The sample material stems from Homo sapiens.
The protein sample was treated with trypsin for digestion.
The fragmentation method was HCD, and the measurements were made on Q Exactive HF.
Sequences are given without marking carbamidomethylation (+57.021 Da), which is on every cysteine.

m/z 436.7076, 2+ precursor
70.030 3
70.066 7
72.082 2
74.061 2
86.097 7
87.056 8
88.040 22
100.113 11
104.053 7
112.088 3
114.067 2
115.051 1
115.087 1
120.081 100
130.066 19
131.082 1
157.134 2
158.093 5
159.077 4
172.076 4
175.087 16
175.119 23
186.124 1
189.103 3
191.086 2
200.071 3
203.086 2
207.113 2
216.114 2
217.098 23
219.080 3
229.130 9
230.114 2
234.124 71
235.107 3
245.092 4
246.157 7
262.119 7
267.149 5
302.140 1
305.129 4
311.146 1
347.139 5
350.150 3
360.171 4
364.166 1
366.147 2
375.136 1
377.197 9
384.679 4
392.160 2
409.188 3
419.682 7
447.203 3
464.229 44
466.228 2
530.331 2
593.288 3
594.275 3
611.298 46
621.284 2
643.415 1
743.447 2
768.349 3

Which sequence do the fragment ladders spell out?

Precursor m/z 436.7076, charge 2+, neutral mass 871.401 Da.

Reading the y ions from the C-terminus, with water plus a proton (19.018) as the start:
y1 175.119: +156.101 = R
y2 246.157: +71.038 = A
y3 377.197: +131.040 = M
y4 464.229: +87.032 = S
y5 611.298: +147.069 = F
Subtract the last y ion from the whole peptide (MH+): 261.11 = maybe F + N; order not shown

b ladder, read from the N-terminal end, beginning with a proton (1.007):
b2 262.119: +261.112 = maybe F + N; order not shown
b3 409.188: +147.069 = F

Partial sequence: [gap 261.112]FSMAR.

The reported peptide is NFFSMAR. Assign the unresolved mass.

261.112 = NF (calculated 261.111)
Peptide mass: 871.401 Da (calculated).

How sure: confident
Identified fragments: y1 = 175.119, y2 = 246.157, y3 = 377.197, y4 = 464.229, y5 = 611.298, b2 = 262.119, b3 = 409.188, y1-NH3 = 158.093, y2-NH3 = 229.130, y3-NH3 = 360.171, y4-NH3 = 447.203, y5-H2O = 593.288, y5-NH3 = 594.275, b2-NH3 = 245.092, b3-NH3 = 392.160, a1 = 87.056, a2 = 234.124, int. SM-CO = 191.086, int. MA = 203.086, int. FS-CO = 207.113, int. FS-H2O = 217.098, int. SM = 219.080, int. FS = 235.107, int. FSM = 366.147, immonium M = 104.053, immonium R-NH3 = 112.088, immonium F = 120.081